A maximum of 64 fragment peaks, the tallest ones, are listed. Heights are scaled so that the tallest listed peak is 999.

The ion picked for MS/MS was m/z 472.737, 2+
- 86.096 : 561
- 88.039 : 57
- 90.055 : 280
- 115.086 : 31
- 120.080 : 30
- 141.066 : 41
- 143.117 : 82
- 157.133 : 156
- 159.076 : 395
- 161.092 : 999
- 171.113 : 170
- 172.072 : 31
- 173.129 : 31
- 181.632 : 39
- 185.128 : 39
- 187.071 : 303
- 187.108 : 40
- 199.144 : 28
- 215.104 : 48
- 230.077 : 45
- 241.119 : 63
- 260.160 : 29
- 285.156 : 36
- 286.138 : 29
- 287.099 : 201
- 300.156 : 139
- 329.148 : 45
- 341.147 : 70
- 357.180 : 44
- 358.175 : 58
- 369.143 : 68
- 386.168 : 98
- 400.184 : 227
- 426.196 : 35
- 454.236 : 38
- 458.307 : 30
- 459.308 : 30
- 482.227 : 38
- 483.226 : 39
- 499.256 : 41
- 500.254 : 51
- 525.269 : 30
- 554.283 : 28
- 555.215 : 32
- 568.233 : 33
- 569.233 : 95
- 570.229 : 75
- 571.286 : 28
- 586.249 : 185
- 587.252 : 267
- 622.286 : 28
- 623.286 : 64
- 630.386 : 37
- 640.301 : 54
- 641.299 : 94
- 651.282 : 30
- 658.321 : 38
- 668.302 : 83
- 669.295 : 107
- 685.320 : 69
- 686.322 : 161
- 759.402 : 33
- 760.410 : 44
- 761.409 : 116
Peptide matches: {"DALGNDVVAA": "99%"}
Mods: none
Calculated monoisotopic mass: 943.4611 Da
Explained intensity: 66%
Termini: one end was not made by the enzyme
Residues whose order the peaks leave open: D1-A2, N5-D6
What each peak is: [(90.055, "y(1)"), (161.092, "y(2)"), (260.160, "y(3)"), (187.071, "b(2)"), (300.156, "b(3)"), (357.180, "b(4)"), (586.249, "b(6)"), (685.320, "b(7)"), (568.233, "b(6)-H2O"), (88.039, "a(1)"), (159.076, "a(2)"), (143.117, "int LG-CO"), (157.133, "int AL-CO"), (171.113, "int LG"), (172.072, "int GN"), (185.128, "int AL"), (187.108, "int DV-CO"), (199.144, "int VV"), (215.104, "int DV"), (230.077, "int ND"), (285.156, "int LGN"), (287.099, "int GND"), (329.148, "int NDV"), (386.168, "int GNDV"), (400.184, "int LGND"), (86.096, "immonium L/I")]

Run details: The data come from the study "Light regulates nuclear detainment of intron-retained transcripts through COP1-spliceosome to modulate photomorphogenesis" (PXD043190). The sample was sourced from Arabidopsis thaliana. Digestion enzyme: trypsin. Peptides were fragmented with HCD and the spectra were recorded on Orbitrap Fusion.